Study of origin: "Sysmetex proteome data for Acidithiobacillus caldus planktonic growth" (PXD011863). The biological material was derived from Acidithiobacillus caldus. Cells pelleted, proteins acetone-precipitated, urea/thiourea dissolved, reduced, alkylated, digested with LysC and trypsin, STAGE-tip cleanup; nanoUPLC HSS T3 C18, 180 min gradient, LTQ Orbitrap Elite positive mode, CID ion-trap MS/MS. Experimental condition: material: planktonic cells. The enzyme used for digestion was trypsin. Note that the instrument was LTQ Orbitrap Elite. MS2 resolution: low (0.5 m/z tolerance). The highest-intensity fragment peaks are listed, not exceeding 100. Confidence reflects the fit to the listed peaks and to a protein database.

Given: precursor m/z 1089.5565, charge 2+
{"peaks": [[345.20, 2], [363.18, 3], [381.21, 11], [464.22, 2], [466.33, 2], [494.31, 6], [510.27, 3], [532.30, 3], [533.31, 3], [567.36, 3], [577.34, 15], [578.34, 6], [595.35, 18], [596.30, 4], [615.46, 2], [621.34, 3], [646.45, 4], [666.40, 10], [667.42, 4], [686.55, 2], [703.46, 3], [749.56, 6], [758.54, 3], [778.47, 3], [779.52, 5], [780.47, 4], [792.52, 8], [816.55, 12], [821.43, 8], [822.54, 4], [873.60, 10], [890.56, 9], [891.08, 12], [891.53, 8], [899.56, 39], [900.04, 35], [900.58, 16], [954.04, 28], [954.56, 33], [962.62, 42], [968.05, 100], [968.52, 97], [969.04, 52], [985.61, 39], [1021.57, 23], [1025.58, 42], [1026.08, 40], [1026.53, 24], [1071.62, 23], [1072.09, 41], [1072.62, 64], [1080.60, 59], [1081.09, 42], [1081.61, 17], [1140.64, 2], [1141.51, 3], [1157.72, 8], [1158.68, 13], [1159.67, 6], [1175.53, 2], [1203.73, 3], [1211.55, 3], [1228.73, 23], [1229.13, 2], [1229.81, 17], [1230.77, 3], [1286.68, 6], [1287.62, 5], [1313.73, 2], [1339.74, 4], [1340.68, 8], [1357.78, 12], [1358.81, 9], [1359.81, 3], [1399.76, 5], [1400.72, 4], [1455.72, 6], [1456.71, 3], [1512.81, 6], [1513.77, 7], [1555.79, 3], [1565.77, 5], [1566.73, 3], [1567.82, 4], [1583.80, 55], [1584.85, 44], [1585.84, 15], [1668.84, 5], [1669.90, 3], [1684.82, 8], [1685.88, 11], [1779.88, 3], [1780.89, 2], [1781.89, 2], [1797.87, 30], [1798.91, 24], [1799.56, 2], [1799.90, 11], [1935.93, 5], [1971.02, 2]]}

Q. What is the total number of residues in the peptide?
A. 19 residues in total.

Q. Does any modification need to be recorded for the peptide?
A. No, none to report.

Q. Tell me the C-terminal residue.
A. It is lysine (K).

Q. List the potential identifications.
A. HAGDLTPEEAHQLLREHPK 0.99

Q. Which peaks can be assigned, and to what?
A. 381.21 -> y3 or b4, 466.33 -> a5, 494.31 -> b5, 510.27 -> y4, 567.36 -> a6, 577.34 -> b6-H2O, 578.34 -> b6-H2O 13C, 595.35 -> b6, 596.30 -> b6 13C, 666.40 -> y5, 667.42 -> y5 13C, 779.52 -> y6, 792.52 -> y13 2+, 821.43 -> b8, 822.54 -> b8 13C, 890.56 -> y15-H2O 2+ or b16-H2O 2+, 899.56 -> y15 2+ or b16 2+, 968.05 -> b17 2+, 985.61 -> y17 2+, 1021.57 -> b10, 1080.60 -> parent-H2O 2+, 1157.72 -> y9, 1158.68 -> b11, 1159.67 -> b11 13C, 1228.73 -> y10, 1286.68 -> b12, 1287.62 -> b12 13C, 1339.74 -> y11-H2O, 1340.68 -> y11-NH3, 1357.78 -> y11, 1358.81 -> y11 13C, 1399.76 -> b13, 1400.72 -> b13 13C, 1512.81 -> b14, 1513.77 -> b14 13C, 1565.77 -> y13-H2O, 1583.80 -> y13, 1584.85 -> y13 13C, 1668.84 -> b15, 1669.90 -> b15 13C, 1684.82 -> y14, 1797.87 -> y15 or b16

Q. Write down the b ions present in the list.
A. b5, b6, b8, b10, b11, b12, b13, b14, b15 and b17.

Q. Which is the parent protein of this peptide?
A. Sulfurtransferase (BAE27_04055, A0A1E7YTZ9), residues 21 to 39.

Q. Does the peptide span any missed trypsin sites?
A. Yes: after R15 (1 in all).

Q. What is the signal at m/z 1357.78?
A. m/z 1357.78 is labelled y11, which refers to the last 11 residues (EAHQLLREHPK), charge 1+.